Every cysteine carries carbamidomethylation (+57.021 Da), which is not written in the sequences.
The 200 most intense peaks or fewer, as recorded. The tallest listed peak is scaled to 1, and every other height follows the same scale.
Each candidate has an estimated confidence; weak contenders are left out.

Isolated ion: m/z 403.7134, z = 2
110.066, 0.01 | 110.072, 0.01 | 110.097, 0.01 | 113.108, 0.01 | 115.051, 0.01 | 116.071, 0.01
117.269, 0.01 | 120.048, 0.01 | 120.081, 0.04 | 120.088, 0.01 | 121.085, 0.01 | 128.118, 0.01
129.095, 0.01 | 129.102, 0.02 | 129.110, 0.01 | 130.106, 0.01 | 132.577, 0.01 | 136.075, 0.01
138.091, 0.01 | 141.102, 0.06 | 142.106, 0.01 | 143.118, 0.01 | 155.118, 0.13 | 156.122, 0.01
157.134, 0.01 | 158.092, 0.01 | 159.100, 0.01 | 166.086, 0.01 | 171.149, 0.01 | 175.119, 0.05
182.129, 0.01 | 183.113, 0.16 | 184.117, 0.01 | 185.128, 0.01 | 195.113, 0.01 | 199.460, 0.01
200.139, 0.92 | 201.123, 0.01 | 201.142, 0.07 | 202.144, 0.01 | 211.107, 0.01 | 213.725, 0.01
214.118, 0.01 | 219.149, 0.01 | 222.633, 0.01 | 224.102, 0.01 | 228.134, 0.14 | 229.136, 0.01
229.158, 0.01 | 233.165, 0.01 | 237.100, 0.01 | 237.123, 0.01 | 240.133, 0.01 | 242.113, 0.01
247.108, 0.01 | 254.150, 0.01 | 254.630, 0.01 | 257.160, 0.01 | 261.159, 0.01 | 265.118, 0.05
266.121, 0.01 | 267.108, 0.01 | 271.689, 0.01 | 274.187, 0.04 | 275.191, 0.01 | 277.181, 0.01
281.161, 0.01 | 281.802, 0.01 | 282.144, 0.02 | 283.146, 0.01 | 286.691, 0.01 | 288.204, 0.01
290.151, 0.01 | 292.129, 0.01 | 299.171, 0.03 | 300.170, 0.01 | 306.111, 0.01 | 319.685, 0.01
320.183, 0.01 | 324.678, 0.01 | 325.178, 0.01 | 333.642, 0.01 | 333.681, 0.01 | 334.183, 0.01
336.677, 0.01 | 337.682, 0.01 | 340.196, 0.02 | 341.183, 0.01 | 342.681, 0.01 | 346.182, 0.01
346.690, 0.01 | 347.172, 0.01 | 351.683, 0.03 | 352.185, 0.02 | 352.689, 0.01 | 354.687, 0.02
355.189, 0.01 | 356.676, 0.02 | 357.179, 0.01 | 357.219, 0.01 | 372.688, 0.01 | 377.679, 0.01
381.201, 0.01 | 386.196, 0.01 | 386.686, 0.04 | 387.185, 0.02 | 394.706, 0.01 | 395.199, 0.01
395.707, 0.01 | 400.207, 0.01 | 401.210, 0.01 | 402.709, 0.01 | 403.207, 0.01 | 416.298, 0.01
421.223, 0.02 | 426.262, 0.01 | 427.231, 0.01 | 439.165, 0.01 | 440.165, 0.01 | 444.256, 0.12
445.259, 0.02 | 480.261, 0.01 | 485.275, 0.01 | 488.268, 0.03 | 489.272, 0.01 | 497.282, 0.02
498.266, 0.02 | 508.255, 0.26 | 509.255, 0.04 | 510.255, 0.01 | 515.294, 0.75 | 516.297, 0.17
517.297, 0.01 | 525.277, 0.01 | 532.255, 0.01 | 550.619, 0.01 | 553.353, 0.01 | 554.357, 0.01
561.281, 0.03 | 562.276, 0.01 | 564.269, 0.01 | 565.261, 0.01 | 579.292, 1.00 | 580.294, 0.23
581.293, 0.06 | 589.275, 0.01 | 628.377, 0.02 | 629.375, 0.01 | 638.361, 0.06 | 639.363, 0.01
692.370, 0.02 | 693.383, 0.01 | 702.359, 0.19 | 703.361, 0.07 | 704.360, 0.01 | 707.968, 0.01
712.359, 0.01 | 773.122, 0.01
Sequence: NIASM(ox)VR - very high, 99%
Modified residues: oxidation on M5
Calculated monoisotopic mass: 805.4116 Da
Bond coverage: 6 of 6
Protein match: Glycine N-methyltransferase (GNMT, Q14749)
Location: 162-168
Neutral mass: 805.412 Da
Fragment annotation: {"157.134": "internal-IA-CO", "158.092": "y1-NH3", "175.119": "y1", "185.128": "internal-IA", "200.139": "a2", "201.142": "a2 M+1", "202.144": "a2 M+2", "211.107": "b2-NH3", "222.633": "y4-CH4SO 2+", "228.134": "b2", "229.136": "b2 M+1", "254.630": "y4 2+", "257.160": "y2-NH3", "274.187": "y2", "275.191": "y2 M+1", "281.161": "b3-H2O", "282.144": "b3-NH3", "283.146": "b3-NH3 M+1", "290.151": "y5 2+", "299.171": "b3", "306.111": "internal-ASM(ox)", "346.690": "y6 2+", "394.706": "parent-H2O 2+", "395.199": "parent-NH3 2+", "421.223": "y3", "444.256": "y4-CH4SO", "445.259": "y4-CH4SO M+1", "508.255": "y4", "509.255": "y4 M+1", "510.255": "y4 M+2", "515.294": "y5-CH4SO", "516.297": "y5-CH4SO M+1", "517.297": "y5-CH4SO M+2", "561.281": "y5-H2O", "579.292": "y5", "580.294": "y5 M+1", "581.293": "y5 M+2", "628.377": "y6-CH4SO", "629.375": "y6-CH4SO M+1", "692.370": "y6"}

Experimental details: Material from Homo sapiens was analysed. Protein digestion was performed with trypsin. Precursors were fragmented using HCD.